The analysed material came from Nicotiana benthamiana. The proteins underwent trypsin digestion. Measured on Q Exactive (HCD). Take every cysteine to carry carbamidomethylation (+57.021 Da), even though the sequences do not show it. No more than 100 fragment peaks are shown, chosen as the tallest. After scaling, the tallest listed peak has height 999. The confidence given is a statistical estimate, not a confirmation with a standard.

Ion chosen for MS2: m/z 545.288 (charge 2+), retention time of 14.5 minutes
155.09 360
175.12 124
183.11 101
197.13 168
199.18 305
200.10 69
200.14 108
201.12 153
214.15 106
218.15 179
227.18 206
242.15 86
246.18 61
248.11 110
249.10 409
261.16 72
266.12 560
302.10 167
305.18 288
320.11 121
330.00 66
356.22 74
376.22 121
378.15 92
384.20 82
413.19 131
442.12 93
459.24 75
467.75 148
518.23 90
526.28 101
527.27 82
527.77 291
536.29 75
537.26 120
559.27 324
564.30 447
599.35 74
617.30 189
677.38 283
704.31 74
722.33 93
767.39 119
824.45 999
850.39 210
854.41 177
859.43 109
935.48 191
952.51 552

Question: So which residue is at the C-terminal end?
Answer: Lysine [K].

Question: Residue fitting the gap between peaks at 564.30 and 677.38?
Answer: For a gap of 113.08, the match is leucine or isoleucine (L/I), with residue mass 113.08.

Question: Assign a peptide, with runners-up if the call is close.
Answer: HQFISTASAK, probability 0.99

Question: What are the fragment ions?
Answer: 218.15 [y_2] | 305.18 [y_3] | 376.22 [y_4] | 564.30 [y_6] | 677.38 [y_7] | 824.45 [y_8] | 952.51 [y_9] | 266.12 [b_2] | 413.19 [b_3] | 526.28 [b_4] | 200.14 [y_2-H2O] | 201.12 [y_2-NH3] | 935.48 [y_9-NH3] | 467.75 [y_9-H2O 2+] | 248.11 [b_2-H2O] | 249.10 [b_2-NH3] | 767.39 [b_7-H2O] | 384.20 [b_7-H2O 2+] | 854.41 [b_8-H2O] | 536.29 [prec-H2O 2+] | 261.16 [int FI]

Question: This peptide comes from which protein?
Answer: Binding partner of ACD11 1 (LOC107822317, A0A1S4CT85, Nicotiana tabacum), residues 136 to 145 (shared; other genes: 1).